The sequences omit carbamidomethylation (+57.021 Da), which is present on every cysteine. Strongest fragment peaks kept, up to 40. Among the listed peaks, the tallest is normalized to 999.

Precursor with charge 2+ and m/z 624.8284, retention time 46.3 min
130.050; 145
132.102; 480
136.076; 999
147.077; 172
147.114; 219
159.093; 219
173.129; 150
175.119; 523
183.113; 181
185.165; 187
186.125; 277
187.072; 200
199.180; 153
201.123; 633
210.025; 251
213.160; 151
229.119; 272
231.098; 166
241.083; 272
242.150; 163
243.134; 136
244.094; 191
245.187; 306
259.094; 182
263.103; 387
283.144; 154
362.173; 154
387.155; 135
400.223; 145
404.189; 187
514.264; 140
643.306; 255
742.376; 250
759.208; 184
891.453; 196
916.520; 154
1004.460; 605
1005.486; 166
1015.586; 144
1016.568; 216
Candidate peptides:
* GKDVNEVFDLL - 99%
Modified residues: none; Theoretical neutral mass: 1247.6398 Da; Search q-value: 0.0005; Protein match: Protein PALS1 (PALS1, Q8N3R9); Protein's organism: Homo sapiens; Observed mass: 1247.642 Da; Stretches of unproven order: G1-K2, D3-V4, F8-D9
Peak identities:
132.10,y1
245.19,y2
186.13,b2
400.22,b4
514.26,b5
643.31,b6
742.38,b7
283.14,b3-H2O
362.17,VFD internal

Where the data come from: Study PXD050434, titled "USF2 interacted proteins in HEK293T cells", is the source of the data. Sampled organism(s): Homo sapiens. The sample: strain: HEK293T; material: cells; genotype: overexpression of GFP-USF2; treatment: GFP-Trap pull-down (bait GFP-USF2); extract: GFP-Trap eluate. The enzyme used for digestion was trypsin. For these measurements the instrument was Orbitrap Exploris 240 and fragmentation was done by HCD.